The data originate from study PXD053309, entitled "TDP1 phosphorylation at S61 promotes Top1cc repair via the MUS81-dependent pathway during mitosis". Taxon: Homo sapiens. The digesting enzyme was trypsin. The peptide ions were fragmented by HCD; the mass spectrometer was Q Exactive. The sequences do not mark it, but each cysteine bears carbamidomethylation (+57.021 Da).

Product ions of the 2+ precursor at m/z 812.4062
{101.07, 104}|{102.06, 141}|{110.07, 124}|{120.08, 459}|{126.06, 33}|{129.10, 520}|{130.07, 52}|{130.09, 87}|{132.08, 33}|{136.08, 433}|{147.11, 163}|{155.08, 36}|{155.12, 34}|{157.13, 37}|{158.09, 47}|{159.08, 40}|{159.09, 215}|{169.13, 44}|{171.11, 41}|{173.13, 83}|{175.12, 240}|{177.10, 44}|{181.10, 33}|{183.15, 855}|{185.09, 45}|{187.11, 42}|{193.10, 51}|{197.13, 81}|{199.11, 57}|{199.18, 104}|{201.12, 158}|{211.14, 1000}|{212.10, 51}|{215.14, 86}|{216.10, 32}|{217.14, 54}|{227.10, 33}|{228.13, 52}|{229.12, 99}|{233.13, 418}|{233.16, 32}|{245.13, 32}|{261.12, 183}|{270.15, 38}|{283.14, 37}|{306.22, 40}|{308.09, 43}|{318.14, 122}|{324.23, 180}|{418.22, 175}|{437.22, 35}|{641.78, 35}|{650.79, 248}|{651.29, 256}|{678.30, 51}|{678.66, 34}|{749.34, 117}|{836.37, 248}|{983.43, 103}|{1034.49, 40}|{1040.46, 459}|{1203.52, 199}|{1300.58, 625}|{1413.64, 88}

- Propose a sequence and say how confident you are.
  LPLPYGFSAMQ(+0.98)GWR
Conf.: probable, 95%

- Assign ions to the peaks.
  120.08	imm(F)
136.08	imm(Y)
158.09	y1-NH3
159.08	SA internal
159.09	imm(W)
175.12	y1
183.15	a2
211.14	b2
233.13	PY-CO internal
261.12	PY internal
306.22	b3-H2O
318.14	PYG internal
324.23	b3
418.22	y3
641.78	y11-H2O²⁺
650.79	y11²⁺
651.29	y11²⁺ iso1
678.30	y5
749.34	y6
836.37	y7
983.43	y8
1040.46	y9
1203.52	y10
1300.58	y11
1413.64	y12

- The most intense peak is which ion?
  m/z 211.14 = b2; the first 2 residues (LP), charge 1+.